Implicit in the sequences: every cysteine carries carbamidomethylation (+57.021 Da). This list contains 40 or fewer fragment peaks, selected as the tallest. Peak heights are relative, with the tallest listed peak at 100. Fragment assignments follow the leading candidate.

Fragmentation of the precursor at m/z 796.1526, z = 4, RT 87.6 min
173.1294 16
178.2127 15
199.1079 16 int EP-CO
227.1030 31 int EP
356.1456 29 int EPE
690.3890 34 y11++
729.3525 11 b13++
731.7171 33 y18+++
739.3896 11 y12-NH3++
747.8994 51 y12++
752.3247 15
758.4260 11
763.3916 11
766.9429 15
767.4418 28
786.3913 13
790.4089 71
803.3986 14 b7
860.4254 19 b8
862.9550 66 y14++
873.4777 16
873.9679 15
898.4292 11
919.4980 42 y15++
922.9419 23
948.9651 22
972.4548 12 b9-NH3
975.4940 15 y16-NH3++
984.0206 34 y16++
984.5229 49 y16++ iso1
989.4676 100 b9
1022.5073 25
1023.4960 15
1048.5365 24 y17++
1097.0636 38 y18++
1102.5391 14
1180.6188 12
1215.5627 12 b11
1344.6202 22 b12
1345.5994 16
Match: KLNFNGEGEPEELMVDNWRPAQPLKNR
How sure: 90%
Next best: none
Modifications: none; Elemental formula: C139H217N41O43S; Calculated monoisotopic mass: 3180.5775 Da; Share of listed intensity explained: 64%; Bonds covered: 9 of 26; Observed mass: 3180.581 Da; Residues the ladder does not order: K1-E7, M14-V15, N17-R27

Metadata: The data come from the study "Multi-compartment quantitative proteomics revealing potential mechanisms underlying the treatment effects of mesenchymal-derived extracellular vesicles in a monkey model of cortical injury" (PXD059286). Sample: Macaca mulatta. Experimental condition: material: depleted plasma; health: cortical injury of primary motor cortex; time: 14 days after injury (before second infusion). Proteolysis was carried out with trypsin. Measured on Orbitrap Fusion Lumos (HCD).